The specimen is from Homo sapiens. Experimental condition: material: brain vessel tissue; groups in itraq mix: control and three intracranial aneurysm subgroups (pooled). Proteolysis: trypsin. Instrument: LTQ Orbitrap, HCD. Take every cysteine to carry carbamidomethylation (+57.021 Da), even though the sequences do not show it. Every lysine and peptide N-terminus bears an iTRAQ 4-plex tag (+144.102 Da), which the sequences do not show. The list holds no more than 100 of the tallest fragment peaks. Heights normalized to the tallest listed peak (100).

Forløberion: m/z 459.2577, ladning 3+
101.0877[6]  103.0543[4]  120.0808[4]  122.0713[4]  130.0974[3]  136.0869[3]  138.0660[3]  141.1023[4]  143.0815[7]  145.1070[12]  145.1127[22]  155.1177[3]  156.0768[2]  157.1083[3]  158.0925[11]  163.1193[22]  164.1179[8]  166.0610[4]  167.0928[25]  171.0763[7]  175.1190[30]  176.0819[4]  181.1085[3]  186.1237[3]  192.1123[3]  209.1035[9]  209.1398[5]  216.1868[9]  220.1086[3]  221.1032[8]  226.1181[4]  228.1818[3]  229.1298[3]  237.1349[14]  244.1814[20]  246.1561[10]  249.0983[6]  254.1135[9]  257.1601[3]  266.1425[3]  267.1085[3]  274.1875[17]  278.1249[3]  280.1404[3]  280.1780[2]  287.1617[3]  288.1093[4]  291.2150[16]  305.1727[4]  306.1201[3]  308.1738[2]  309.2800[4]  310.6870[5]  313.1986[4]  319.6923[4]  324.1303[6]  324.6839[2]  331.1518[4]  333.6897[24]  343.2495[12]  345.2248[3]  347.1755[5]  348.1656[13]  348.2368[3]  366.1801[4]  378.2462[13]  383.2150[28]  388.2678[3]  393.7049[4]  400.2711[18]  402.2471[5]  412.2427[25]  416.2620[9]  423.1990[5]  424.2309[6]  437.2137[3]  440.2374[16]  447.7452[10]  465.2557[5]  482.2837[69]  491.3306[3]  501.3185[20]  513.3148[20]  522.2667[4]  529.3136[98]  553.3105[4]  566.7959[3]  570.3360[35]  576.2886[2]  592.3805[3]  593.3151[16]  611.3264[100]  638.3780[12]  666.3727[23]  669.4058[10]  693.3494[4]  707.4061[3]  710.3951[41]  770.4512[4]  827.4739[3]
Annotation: y5 611.3264, b4 529.3136, y4 482.2837, y6 710.3951, y1 175.1190, y3 383.2150, b5++ 333.6897, b5 666.3727, b1 244.1814, a4 501.3185, b3 400.2711, y5-H2O 593.3151, HV internal 237.1349, EHV-H2O internal 348.1656, a5 638.3780, b2 343.2495, y1-NH3 158.0925, y2 246.1561, b7++ 447.7452, a1 216.1868, HA internal 209.1035, EH-H2O internal 249.0983, y7++ 424.2309, GEH internal 324.1303, VGEH internal 423.1990, HV-CO internal 209.1398, y4-NH3 465.2557, EHV internal 366.1801, y10++ 566.7959, GEH-H2O internal 306.1201, EH internal 267.1085, EVHA internal 437.2137, y3++ 192.1123, y1-H2O 157.1083, HA-CO internal 181.1085, y2-NH3 229.1298, b5-H2O++ 324.6839, VHA internal 308.1738
Proposed sequence: VVGEHVEVHAR [0.99]
Modified residues: only the fixed ones; Molecular formula: C57[13C]3H98N19[15N]O17; Calculated monoisotopic mass: 1374.7490 Da; Precursor error: +1.7 ppm; Species: Homo sapiens